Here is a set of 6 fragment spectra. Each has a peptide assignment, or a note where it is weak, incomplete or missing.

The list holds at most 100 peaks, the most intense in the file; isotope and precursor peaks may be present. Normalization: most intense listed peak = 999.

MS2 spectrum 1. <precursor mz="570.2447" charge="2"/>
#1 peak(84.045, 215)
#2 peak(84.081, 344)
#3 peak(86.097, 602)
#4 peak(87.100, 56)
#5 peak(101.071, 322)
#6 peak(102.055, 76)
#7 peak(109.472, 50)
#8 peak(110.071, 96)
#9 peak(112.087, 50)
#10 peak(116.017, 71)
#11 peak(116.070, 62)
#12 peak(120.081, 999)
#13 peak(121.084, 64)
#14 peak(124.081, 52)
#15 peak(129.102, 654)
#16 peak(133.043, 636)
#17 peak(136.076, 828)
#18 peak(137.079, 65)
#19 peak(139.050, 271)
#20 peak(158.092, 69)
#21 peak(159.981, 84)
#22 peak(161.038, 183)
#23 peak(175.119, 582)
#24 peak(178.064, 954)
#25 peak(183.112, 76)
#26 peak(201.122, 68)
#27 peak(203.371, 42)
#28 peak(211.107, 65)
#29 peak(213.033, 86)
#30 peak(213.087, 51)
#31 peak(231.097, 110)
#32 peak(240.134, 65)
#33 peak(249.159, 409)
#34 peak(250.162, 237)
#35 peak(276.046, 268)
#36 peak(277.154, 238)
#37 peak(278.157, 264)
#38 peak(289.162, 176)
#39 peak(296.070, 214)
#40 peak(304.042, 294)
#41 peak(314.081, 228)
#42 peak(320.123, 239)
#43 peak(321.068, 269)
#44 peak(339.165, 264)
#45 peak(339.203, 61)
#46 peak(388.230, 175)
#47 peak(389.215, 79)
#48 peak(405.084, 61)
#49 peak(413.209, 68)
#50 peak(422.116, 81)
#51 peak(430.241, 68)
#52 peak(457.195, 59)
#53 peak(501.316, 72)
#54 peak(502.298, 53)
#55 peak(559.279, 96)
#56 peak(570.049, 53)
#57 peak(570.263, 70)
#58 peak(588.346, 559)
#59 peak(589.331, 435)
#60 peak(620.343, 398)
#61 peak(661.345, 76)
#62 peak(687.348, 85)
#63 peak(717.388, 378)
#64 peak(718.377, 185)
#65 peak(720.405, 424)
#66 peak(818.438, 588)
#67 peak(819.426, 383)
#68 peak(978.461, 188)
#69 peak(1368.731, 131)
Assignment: C[+57.0215]C[+57.0215]TESLVN[+0.9840]R (0.20); C[+57.0215]C[+57.0215]TESLVNR at M+1 (0.10)
The 1 Da shift has two readings: isotope or deamidation.
Fragment ions for the first candidate: imm E-H2O = 84.045 | imm L/I = 86.097 | imm L/I iso1 = 87.100 | imm E = 102.055 | imm R-NH3 = 112.087 | a1 = 133.043 | y1-NH3 = 158.092 | y1 = 175.119 | b2 = 321.068 | y3 = 389.215 | b3 = 422.116 | y4 = 502.298 | y5 = 589.331 | y6 = 718.377 | y7 = 819.426

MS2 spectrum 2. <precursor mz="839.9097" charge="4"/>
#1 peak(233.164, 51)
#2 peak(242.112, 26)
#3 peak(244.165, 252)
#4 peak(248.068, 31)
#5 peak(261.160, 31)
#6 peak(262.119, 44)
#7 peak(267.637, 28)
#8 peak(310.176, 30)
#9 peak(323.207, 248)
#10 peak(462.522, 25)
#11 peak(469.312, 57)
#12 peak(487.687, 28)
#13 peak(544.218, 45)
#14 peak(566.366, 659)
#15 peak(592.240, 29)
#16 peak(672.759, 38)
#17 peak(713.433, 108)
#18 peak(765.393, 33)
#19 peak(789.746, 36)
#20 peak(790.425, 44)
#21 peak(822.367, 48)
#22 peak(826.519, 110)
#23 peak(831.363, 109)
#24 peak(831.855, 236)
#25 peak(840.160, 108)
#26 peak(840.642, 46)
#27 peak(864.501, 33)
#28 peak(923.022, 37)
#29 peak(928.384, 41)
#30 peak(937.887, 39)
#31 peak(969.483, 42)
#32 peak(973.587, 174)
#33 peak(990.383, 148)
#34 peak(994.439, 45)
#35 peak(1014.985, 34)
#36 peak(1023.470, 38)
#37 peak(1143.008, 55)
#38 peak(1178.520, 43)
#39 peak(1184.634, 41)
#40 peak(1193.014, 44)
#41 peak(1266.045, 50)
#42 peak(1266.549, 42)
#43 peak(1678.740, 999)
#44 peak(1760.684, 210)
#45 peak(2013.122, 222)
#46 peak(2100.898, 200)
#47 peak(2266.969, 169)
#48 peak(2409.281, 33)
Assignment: SC[+57.0215]DKTHTC[+57.0215]PPC[+57.0215]PAPELLGGPSVFLFPPKPK, carrying a sodium ion in place of a proton (+21.982 Da) at an undetermined site (0.90)
Fragment ions: FL-CO internal = 233.164 | GPS internal = 242.112 | y2 = 244.165 | b2 = 248.068 | FL internal = 261.160 | PPK internal = 323.207 | y4 = 469.312 | b9^2 = 544.218 | y5 = 566.366 | b5 = 592.240 | b11^2 = 672.759 | y6 = 713.433 | y22^3 = 789.746 | y7 = 826.519 | y17^2 = 923.022 | b16-H2O^2 = 928.384 | y8 = 973.587 | b8 = 990.383 | b23^2 = 1266.045 | b23^2 iso1 = 1266.549 | b15 = 1760.684 | y19 = 2013.122 | b19 = 2100.898 | b21-H2O = 2266.969

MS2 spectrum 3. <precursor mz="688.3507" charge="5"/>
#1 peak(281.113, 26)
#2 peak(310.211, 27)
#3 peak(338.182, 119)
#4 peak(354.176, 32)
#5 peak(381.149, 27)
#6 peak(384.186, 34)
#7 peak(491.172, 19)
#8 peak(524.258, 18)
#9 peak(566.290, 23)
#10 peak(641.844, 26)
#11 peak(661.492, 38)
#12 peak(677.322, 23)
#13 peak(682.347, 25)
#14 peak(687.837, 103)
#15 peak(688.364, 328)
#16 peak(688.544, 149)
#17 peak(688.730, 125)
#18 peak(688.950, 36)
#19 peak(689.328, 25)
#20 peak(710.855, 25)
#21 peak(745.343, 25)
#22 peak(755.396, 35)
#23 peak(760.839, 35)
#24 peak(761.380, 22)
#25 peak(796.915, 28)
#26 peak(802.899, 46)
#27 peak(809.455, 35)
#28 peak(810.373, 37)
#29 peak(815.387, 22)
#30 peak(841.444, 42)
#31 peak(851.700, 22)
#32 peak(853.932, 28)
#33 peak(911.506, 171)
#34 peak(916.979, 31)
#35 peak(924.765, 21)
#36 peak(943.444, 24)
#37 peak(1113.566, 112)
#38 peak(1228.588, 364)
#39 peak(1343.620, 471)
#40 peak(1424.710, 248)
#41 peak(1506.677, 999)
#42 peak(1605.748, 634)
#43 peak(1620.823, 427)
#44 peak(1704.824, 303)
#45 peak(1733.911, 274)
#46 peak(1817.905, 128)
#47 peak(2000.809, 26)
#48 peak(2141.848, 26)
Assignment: no confident match

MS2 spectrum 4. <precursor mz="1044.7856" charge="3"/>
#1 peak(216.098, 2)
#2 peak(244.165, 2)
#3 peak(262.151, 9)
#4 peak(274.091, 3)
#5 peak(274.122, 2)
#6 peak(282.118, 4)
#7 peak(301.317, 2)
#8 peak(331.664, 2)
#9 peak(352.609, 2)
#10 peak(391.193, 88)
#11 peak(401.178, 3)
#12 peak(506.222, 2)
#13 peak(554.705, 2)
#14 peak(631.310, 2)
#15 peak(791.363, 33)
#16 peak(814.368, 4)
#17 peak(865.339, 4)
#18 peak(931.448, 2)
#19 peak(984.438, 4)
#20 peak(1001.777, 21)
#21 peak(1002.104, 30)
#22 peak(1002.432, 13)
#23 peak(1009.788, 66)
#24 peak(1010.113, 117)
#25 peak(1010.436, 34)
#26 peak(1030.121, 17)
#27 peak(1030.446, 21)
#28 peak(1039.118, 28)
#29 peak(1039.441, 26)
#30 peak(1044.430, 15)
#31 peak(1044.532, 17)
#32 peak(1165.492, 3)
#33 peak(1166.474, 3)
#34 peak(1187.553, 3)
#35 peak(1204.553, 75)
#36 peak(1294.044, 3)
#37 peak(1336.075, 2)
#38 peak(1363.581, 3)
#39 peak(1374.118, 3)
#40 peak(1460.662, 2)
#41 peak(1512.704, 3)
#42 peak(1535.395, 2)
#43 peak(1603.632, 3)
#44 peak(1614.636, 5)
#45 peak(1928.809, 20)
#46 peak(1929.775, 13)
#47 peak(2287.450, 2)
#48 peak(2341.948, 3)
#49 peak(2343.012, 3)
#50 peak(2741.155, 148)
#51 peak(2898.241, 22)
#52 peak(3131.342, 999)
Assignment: TNTNVNC[+57.0215]PIEC[+57.0215]FMPLDVQADREDSRE + a sodium ion in place of a proton (+21.982 Da) (site open) (0.40)
Fragment ions: b2 = 216.098 | y3 = 391.193 | y4 = 506.222 | y6 = 791.363 | y16^2 = 984.438 | prec-NH3^3 = 1039.118 | b10 = 1165.492 | y10 = 1204.553 | y13-NH3 = 1512.704 | b13 = 1603.632 | b16 = 1928.809 | b20 = 2341.948

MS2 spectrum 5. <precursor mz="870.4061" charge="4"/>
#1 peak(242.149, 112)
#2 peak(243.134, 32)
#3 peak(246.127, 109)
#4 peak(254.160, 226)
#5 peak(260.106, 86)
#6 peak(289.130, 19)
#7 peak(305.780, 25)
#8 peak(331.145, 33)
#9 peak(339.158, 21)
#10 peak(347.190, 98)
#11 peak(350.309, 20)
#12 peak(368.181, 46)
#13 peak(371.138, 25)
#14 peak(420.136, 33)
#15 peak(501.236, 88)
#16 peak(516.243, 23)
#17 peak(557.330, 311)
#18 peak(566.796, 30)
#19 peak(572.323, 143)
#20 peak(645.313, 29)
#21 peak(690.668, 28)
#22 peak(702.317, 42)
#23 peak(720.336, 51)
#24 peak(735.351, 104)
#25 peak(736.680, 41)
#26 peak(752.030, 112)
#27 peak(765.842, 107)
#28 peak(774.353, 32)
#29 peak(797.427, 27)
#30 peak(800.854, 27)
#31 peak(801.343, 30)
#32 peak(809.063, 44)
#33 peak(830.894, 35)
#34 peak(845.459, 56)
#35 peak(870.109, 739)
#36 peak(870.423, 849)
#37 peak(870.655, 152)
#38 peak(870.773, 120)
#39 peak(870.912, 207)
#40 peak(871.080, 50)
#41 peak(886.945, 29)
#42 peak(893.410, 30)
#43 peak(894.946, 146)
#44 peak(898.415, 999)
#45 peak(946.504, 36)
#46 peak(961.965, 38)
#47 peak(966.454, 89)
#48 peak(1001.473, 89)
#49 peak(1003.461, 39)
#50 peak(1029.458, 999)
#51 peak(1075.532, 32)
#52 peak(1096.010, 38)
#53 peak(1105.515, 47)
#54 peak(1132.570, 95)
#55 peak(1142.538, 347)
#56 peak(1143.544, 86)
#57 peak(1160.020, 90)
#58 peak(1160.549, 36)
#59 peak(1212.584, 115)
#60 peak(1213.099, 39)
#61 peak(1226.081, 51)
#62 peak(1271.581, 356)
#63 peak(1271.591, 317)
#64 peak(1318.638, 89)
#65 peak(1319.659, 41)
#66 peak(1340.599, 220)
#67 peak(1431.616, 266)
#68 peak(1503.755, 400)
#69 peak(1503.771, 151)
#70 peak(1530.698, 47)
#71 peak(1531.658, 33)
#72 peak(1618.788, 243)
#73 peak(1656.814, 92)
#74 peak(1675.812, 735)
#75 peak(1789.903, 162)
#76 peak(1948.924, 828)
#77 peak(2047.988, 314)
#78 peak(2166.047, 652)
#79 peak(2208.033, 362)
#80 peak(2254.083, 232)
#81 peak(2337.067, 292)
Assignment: RPHETGGYMLEC[+57.0215]VC[+57.0215]LGN[+0.9840]GKGEWTC[+57.0215]KPIAEK (0.98)
PTMs: carbamidomethylation on C12, carbamidomethylation on C14, deamidation on N17 and carbamidomethylation on C24
Backbone bonds with an ion: 18 of 29
Fragment ions: LE internal = 243.134 | b2 = 254.160 | C[+57.0215]V internal = 260.106 | C[+57.0215]LG internal = 331.145 | y3 = 347.190 | b7^2 = 368.181 | C[+57.0215]VC[+57.0215] internal = 420.136 | y5 = 557.330 | y9^2 = 566.796 | b7 = 735.351 | y19^3 = 736.680 | b13^2 = 765.842 | y7 = 845.459 | a8 = 870.423 | b15-H2O^2 = 893.410 | y16^2 = 894.946 | b8 = 898.415 | y8 = 946.504 | y17-NH3^2 = 966.454 | b9 = 1029.458 | y19-NH3^2 = 1096.010 | y9 = 1132.570 | b10 = 1142.538 | b10 iso1 = 1143.544 | y20-H2O^2 = 1160.020 | b11 = 1271.581 | y11 = 1318.638 | b12 = 1431.616 | y13 = 1503.755 | b13 = 1530.698 | y14 = 1618.788 | y15 = 1675.812 | y17 = 1948.924 | y18 = 2047.988 | y19 = 2208.033 | y20 = 2337.067

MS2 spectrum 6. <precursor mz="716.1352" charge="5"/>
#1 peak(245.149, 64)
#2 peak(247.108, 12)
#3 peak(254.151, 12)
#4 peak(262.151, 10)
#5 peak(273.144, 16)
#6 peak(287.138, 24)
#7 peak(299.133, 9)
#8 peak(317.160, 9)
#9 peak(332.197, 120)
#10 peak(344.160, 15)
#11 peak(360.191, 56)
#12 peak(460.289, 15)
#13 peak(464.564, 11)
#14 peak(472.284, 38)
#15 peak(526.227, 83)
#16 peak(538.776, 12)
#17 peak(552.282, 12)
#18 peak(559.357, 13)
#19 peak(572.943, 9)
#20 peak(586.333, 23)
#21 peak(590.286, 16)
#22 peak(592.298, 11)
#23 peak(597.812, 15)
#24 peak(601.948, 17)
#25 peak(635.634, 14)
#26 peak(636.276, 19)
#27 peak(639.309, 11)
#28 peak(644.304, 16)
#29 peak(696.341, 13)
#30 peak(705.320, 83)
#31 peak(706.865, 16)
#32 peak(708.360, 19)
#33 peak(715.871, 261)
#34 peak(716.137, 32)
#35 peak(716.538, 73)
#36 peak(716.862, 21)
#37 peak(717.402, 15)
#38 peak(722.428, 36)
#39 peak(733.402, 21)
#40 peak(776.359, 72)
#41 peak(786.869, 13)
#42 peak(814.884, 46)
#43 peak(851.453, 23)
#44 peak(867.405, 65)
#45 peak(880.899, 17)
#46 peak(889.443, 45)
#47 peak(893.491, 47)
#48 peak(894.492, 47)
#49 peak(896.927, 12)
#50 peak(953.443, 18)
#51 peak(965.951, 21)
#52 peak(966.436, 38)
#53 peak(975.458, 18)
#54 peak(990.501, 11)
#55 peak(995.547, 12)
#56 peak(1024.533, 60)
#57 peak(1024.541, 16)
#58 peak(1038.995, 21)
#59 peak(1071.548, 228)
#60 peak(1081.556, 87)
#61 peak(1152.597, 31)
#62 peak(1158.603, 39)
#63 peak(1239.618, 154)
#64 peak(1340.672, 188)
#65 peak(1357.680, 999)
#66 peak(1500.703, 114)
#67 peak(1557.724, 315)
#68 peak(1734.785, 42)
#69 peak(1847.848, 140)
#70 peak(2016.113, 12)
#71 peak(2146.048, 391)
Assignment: GLTEGLHGFHVHEFGDNTAGC[+57.0215]TSAGPH[+57.0215]FNPLSR (0.40)
Fragment ions: b3-H2O = 254.151 | y2 = 262.151 | NTAG internal = 344.160 | y4 = 472.284 | y5 = 586.333 | b7 = 708.360 | prec^5 = 716.137 | y6 = 733.402 | y15^2 = 814.884 | b16^2 = 867.405 | b18-H2O^2 = 965.951 | b18-NH3^2 = 966.436 | y8 = 1024.533 | y9 = 1081.556 | y10 = 1152.597 | y11 = 1239.618 | y12 = 1340.672 | y13 = 1500.703 | y14 = 1557.724 | b17 = 1847.848

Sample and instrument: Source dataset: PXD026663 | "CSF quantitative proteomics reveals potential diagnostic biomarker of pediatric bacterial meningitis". organism=Homo sapiens. Digestion was done with trypsin. The mass spectrometer was Q Exactive. These are deconvoluted peaks, so an ion of higher charge, the precursor included, can appear at its 1+ m/z.